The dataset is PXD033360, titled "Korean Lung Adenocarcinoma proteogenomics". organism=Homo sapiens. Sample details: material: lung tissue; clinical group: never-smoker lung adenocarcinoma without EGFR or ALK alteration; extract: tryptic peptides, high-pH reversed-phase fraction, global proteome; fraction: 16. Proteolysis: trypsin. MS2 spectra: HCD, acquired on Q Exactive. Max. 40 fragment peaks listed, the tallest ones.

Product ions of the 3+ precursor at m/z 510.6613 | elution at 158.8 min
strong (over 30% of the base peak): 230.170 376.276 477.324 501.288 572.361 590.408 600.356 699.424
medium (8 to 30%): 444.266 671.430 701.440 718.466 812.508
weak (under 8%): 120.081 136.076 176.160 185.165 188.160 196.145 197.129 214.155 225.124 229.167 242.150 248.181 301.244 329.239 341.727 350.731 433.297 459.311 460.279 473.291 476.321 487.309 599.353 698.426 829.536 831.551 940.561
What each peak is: y1 376.276, y2 477.324, y3 590.408, y4 718.466, y5 831.551, b1 329.239, b2 444.266, b3 501.288, b4 600.356, b5 699.424, b6 812.508, b7 940.561, y2-18 459.311, y4-17 701.440, y4-18^2 350.731, a1 301.244, a3 473.291, a4 572.361, a5 671.430, IQ-28 internal 214.155, IQ internal 242.150, cleaved tag 230.170
First choice: [TMT6plex]-VDGVVIQLTK[TMT6plex], 0.99
Mods: a TMT 6/10/11-plex tag on the N-terminus and a TMT 6/10/11-plex tag on K10
Precursor mass error: +1.7 ppm
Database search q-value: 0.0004
Source protein: Mucin-5AC (MUC5AC, P98088)
Position in protein: 140-149
Organism: Homo sapiens
Neutral mass: 1528.962 Da